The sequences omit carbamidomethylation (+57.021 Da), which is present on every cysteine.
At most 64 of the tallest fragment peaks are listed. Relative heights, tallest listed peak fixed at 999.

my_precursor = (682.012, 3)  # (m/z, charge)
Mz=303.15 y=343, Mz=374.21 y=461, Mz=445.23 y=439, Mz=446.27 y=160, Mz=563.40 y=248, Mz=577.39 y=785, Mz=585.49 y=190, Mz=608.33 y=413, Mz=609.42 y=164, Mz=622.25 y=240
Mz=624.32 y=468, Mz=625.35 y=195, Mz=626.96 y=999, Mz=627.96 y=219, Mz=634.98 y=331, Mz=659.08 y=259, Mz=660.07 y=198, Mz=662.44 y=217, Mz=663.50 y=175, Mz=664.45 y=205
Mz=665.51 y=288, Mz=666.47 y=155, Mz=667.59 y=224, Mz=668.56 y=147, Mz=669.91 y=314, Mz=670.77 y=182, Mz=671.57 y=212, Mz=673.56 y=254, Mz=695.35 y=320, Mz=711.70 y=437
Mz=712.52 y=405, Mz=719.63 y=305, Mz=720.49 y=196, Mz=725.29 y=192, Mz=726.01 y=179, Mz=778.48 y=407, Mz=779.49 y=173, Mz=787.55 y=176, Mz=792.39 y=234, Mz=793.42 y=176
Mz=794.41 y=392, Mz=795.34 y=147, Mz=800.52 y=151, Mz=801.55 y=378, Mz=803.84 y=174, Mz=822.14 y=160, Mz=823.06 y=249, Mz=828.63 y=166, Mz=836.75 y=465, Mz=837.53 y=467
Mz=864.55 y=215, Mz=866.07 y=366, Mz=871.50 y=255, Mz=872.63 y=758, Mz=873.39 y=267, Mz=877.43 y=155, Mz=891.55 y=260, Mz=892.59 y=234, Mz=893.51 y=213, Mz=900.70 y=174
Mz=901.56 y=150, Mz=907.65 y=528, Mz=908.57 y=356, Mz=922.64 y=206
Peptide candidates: {"IFGCEQGVDFVAASFIRK": "60%"}
Neutral mass: 2043.014 Da
Annotated peaks:
Mz=303.15 y=343 ion=y2, Mz=374.21 y=461 ion=?, Mz=445.23 y=439 ion=?, Mz=446.27 y=160 ion=?, Mz=563.40 y=248 ion=y4, Mz=577.39 y=785 ion=y10^2+ or b10^2+, Mz=585.49 y=190 ion=?, Mz=608.33 y=413 ion=?, Mz=609.42 y=164 ion=?, Mz=622.25 y=240 ion=?
Mz=624.32 y=468 ion=?, Mz=625.35 y=195 ion=?, Mz=626.96 y=999 ion=y11^2+ or b11^2+, Mz=627.96 y=219 ion=?, Mz=634.98 y=331 ion=?, Mz=659.08 y=259 ion=?, Mz=660.07 y=198 ion=?, Mz=662.44 y=217 ion=b12^2+, Mz=663.50 y=175 ion=?, Mz=664.45 y=205 ion=?
Mz=665.51 y=288 ion=?, Mz=666.47 y=155 ion=?, Mz=667.59 y=224 ion=?, Mz=668.56 y=147 ion=?, Mz=669.91 y=314 ion=?, Mz=670.77 y=182 ion=?, Mz=671.57 y=212 ion=?, Mz=673.56 y=254 ion=?, Mz=695.35 y=320 ion=?, Mz=711.70 y=437 ion=?
Mz=712.52 y=405 ion=?, Mz=719.63 y=305 ion=y13^2+, Mz=720.49 y=196 ion=?, Mz=725.29 y=192 ion=?, Mz=726.01 y=179 ion=?, Mz=778.48 y=407 ion=?, Mz=779.49 y=173 ion=?, Mz=787.55 y=176 ion=?, Mz=792.39 y=234 ion=y7 or b7, Mz=793.42 y=176 ion=?
Mz=794.41 y=392 ion=?, Mz=795.34 y=147 ion=?, Mz=800.52 y=151 ion=?, Mz=801.55 y=378 ion=?, Mz=803.84 y=174 ion=?, Mz=822.14 y=160 ion=?, Mz=823.06 y=249 ion=?, Mz=828.63 y=166 ion=?, Mz=836.75 y=465 ion=?, Mz=837.53 y=467 ion=?
Mz=864.55 y=215 ion=?, Mz=866.07 y=366 ion=?, Mz=871.50 y=255 ion=b16^2+, Mz=872.63 y=758 ion=?, Mz=873.39 y=267 ion=?, Mz=877.43 y=155 ion=?, Mz=891.55 y=260 ion=y8 or b8, Mz=892.59 y=234 ion=?, Mz=893.51 y=213 ion=?, Mz=900.70 y=174 ion=?
Mz=901.56 y=150 ion=?, Mz=907.65 y=528 ion=?, Mz=908.57 y=356 ion=?, Mz=922.64 y=206 ion=?

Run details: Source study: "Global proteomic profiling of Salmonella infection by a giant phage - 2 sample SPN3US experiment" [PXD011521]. Digestion enzyme: trypsin. Instrument: LTQ Orbitrap Velos. Fragment m/z values are accurate only to about 0.5.